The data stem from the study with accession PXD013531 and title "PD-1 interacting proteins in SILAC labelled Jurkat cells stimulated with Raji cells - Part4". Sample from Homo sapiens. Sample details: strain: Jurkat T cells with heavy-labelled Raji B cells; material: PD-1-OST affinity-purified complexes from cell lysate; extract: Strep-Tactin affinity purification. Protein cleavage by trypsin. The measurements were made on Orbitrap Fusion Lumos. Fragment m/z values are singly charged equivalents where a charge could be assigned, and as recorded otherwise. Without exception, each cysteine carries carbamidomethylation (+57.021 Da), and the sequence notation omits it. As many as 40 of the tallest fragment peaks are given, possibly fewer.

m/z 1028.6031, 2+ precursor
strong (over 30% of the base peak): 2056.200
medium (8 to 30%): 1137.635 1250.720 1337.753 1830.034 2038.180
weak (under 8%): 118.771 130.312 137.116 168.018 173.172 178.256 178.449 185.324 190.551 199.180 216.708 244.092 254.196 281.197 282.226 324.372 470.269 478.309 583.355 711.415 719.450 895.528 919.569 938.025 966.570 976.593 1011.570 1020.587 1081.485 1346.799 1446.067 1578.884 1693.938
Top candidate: LLK(+8)DQLSLGNAALQITDVK(+8), probability 99%
Mods: a heavy SILAC label on K3 and a heavy SILAC label on K19
Explained intensity: 82%
Bonds covered: 13 of 18
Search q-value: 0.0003
Protein: Programmed cell death 1 ligand 1 (CD274, Q9NZQ7)
Residues: 87-105
Observed mass: 2055.192 Da
Peak identities: y1-H2O+ (137.116), a2+ (199.180), y2+ (254.196), y4+ (470.269), b4+ (478.309), y5+ (583.355), y6+ (711.415), b6+ (719.450), y8+ (895.528), b8+ (919.569), y9+ (966.570), b9+ (976.593), y11+ (1137.635), y12+ (1250.720), y13+ (1337.753), y15+ (1578.884), y16+ (1693.938), y17+ (1830.034), prec+ (2056.200)